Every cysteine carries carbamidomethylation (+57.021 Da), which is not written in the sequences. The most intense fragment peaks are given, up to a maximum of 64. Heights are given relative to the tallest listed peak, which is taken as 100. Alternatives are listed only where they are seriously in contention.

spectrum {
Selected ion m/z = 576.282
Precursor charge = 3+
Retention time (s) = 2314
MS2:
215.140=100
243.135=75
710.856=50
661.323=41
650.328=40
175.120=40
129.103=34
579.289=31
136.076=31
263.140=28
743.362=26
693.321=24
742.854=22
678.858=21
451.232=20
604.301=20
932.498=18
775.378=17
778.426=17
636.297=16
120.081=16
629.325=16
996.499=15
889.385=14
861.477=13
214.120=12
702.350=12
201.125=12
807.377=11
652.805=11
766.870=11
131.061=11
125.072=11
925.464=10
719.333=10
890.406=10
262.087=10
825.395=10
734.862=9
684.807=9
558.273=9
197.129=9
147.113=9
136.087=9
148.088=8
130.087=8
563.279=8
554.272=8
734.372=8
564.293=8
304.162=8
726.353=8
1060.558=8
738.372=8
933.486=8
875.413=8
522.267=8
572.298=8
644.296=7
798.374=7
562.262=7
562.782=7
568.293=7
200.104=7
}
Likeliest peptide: LEVNM[Oxidation]QAM[Oxidation]KAQFER - confident
Chemical formula: C72H119N21O24S2
Matched intensity: 64%
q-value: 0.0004
Neutral mass: 1725.824 Da
Annotated peaks: 175.120 is y1 | 304.162 is y2 | 451.232 is y3 | 579.289 is y4 | 650.328 is y5 | 778.426 is y6 | 925.464 is y7 | 996.499 is y8 | 562.782 is y9²⁺ | 636.297 is y10²⁺ | 693.321 is y11²⁺ | 742.854 is y12²⁺ | 807.377 is y13²⁺ | 243.135 is b2 | 562.262 is y4-NH3 | 932.498 is y8-CH4SO | 1060.558 is y9-CH4SO | 554.272 is y9-NH3²⁺ | 604.301 is y10-CH4SO²⁺ | 661.323 is y11-CH4SO²⁺ | 684.807 is y11-NH3²⁺ | 710.856 is y12-CH4SO²⁺ | 775.378 is y13-CH4SO²⁺ | 798.374 is y13-H2O²⁺ | 215.140 is a2 | 200.104 is internal QA | 214.120 is internal VN | 262.087 is internal NM[Oxidation] | 120.081 is immonium F | 563.279 is y9²⁺ 13C | 743.362 is y12²⁺ 13C

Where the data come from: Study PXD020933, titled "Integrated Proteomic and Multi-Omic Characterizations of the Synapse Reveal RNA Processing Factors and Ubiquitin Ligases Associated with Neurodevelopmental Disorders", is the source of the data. The study's record names Homo sapiens and Mus musculus. Sample conditions: material: cortex; genotype: wild type; treatment: immunoprecipitation with anti-CUL3; time: adult; extract: immunoprecipitate. The proteins underwent trypsin digestion. Fragmentation by HCD; spectra measured on Q Exactive.